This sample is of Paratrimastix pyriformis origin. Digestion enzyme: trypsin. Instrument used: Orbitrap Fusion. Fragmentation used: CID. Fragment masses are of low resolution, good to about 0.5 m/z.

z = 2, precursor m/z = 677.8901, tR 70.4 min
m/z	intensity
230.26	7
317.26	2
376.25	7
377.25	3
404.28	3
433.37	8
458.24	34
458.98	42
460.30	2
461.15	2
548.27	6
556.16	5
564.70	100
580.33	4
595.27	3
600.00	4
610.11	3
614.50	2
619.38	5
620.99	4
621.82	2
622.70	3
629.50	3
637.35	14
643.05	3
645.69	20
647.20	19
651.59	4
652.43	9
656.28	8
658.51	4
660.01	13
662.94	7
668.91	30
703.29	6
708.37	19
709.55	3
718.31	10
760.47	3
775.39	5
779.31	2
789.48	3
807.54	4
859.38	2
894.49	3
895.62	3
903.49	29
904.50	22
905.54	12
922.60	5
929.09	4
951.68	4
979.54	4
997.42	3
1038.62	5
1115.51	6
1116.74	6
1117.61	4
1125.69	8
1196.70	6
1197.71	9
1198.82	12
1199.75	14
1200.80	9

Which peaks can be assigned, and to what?
y3 +FGK(+229.16) (580.33), y4 +G (637.35), y5 +A (708.37), y6 +V (807.54), y9 +SGS (1038.62), b1 +(+229.16)-S (317.26), b3 +SG (461.15), b4 +S (548.27), b5 +V (647.20), b6 +A (718.31), b7 +G (775.39), b8 +F (922.60), b9 +G (979.54), y6-H2O (789.48), precursor-H2O++ (668.91), y5 iso1 (709.55)

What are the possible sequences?
(+229.16)-SSGSVAGFGK(+229.16) (99%)